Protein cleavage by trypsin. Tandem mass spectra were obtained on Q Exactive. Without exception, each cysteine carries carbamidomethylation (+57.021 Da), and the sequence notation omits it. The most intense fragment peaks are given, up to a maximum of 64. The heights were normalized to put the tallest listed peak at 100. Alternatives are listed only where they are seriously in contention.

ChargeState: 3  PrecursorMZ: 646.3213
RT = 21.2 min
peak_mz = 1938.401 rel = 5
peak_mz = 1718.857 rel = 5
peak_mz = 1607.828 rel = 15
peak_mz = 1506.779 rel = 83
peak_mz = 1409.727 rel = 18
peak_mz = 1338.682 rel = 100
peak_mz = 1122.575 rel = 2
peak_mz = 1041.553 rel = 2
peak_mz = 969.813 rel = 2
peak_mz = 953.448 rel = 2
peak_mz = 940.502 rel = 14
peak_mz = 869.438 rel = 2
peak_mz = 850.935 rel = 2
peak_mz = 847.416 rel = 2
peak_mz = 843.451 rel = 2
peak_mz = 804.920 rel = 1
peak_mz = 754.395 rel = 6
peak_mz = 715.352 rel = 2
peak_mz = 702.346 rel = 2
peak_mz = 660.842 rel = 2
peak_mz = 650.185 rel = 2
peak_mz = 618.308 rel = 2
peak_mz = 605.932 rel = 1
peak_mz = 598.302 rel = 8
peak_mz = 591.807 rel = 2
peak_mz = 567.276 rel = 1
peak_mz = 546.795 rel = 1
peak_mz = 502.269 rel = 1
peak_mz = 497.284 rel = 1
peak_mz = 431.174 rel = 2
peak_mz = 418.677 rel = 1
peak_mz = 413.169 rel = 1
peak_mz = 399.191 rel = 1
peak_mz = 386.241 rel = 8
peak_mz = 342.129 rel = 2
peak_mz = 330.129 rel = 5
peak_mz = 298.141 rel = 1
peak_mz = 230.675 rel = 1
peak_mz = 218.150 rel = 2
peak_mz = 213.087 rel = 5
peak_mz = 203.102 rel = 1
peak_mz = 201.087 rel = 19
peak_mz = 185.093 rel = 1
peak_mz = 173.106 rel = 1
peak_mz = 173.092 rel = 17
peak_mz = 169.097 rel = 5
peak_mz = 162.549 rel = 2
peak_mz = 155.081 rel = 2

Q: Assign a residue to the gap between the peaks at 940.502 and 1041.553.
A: The observed gap, 101.051, agrees with the residue mass of threonine (T), 101.048.

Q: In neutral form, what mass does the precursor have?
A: (m/z − 1.00728) × 3 = 1935.942 Da.

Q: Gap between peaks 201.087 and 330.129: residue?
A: The peaks are 129.042 apart, matching glutamate (E) with residue mass 129.043.

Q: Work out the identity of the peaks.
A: 218.150 is y2, 386.241 is y4, 715.352 is y7, 843.451 is y8, 940.502 is y9, 1041.553 is y10, 1338.682 is y13, 1409.727 is y14, 1506.779 is y15, 1607.828 is y16, 201.087 is b2, 330.129 is b3, 431.174 is b4, 660.842 is y13-18^2+, 1718.857 is y17-18, 413.169 is b4-18, 173.092 is a2, 169.097 is int(PA), 298.141 is int(PAE), 567.276 is int(PAPAET)

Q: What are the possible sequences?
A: AEETPAPAETPKAEEPAAK
Confidence in the match: almost certain, 99%

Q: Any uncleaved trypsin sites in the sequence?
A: Cleavage was missed after K12, for a total of 1.